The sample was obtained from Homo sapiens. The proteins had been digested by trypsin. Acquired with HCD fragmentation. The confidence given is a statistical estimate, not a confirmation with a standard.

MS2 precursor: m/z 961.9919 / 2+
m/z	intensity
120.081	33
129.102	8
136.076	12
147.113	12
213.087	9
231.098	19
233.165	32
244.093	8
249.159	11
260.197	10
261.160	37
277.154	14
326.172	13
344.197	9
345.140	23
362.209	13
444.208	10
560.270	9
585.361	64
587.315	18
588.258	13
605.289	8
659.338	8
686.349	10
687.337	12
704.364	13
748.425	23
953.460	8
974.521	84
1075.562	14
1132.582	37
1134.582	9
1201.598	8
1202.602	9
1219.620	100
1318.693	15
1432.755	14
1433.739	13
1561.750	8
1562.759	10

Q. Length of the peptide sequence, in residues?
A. 17 residues.

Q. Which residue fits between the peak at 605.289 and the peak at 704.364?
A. The match is valine (V): gap 99.075, residue mass 99.068.

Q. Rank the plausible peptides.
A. FLTENVSGTPEYPDLLK, 99%

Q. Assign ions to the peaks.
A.
imm. F: 120.081
y1-H2O: 129.102
imm. Y: 136.076
y1: 147.113
internal-PD: 213.087
internal-TE: 231.098
a2: 233.165
internal-EN: 244.093
y2: 260.197
b2: 261.160
internal-PDL: 326.172
b3-H2O: 344.197
internal-TEN: 345.140
b3: 362.209
internal-TENV: 444.208
y5: 585.361
b5-NH3: 588.258
b5: 605.289
b6-H2O: 686.349
b6-NH3: 687.337
b6: 704.364
y6: 748.425
y8: 974.521
y9: 1075.562
y10: 1132.582
y11-H2O: 1201.598
y11-NH3: 1202.602
y11: 1219.620
y12: 1318.693
y13: 1432.755

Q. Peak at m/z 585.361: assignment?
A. The ion observed at m/z 585.361 is y5. It represents the last 5 residues (PDLLK), charge 1+.

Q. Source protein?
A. Grainyhead-like protein 3 homolog (GRHL3, Q8TE85), residues 112 to 128.